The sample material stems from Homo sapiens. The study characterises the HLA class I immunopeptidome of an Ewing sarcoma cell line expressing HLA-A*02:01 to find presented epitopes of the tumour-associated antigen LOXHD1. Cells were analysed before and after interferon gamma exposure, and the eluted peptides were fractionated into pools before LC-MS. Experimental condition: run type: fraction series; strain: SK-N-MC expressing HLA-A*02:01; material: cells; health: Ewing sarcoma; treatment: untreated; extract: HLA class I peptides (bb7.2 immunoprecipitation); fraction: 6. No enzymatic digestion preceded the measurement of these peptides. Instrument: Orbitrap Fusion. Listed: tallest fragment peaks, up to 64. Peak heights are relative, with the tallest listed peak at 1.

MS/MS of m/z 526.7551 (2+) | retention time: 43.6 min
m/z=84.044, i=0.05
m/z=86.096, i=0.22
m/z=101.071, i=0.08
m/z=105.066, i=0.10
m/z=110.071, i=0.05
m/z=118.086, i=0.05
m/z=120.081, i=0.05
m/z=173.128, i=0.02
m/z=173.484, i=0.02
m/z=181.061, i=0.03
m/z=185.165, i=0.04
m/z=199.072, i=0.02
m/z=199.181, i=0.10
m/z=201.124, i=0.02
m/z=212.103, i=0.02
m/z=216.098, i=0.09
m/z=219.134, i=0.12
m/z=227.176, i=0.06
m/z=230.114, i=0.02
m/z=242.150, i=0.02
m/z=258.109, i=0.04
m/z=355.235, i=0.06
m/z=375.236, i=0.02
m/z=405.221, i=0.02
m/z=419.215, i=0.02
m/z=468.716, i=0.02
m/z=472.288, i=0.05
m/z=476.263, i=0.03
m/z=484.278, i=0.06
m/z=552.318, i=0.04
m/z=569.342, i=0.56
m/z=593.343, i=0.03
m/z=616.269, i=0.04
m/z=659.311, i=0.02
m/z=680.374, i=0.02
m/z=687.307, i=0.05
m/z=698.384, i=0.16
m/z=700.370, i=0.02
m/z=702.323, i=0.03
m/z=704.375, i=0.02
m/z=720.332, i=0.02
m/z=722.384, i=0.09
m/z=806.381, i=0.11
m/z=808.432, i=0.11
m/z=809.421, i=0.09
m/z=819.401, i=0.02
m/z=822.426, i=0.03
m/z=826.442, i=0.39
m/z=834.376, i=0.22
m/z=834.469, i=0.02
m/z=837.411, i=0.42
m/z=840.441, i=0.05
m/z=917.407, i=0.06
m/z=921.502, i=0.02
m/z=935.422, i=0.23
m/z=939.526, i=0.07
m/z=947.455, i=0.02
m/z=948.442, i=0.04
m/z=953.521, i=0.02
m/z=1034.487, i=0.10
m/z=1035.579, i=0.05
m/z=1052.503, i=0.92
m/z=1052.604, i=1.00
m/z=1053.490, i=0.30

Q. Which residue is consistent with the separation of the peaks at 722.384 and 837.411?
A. The spacing comes out at 115.027. That corresponds to aspartate (D), residue mass 115.027.

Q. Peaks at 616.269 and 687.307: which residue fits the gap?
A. A residue mass of 71.037, that of alanine (A), matches the observed gap of 71.038.

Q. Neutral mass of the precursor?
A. Applying (m/z − 1.00728) × 2 yields 1051.496 Da.

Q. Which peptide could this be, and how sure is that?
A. SQDERAFTV
Probability: 0.99

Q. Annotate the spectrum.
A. 1052.50 -> prec; 837.41 -> y7; 935.42 -> b8; 834.38 -> b7; 219.13 -> y2; 806.38 -> a7; 722.38 -> y6; 216.10 -> b2; 101.07 -> imm(Q); 917.41 -> b8-H2O; 118.09 -> y1; 120.08 -> imm(F); 687.31 -> b6; 84.04 -> imm(E-H2O); 616.27 -> b5; 948.44 -> y8-NH3; 593.34 -> y5; 476.26 -> internal-RAFT; 659.31 -> a6; 819.40 -> y7-H2O; 199.07 -> b2-NH3; 947.46 -> y8-H2O; 201.12 -> y2-H2O; 704.38 -> y6-H2O
Likely also present: LLQEPPRTV (2+), giving 227.18 -> b2; 355.24 -> b3; 375.24 -> y3; 472.29 -> y4; 484.28 -> b4; 569.34 -> y5; 698.38 -> y6; 826.44 -> y7; 939.53 -> y8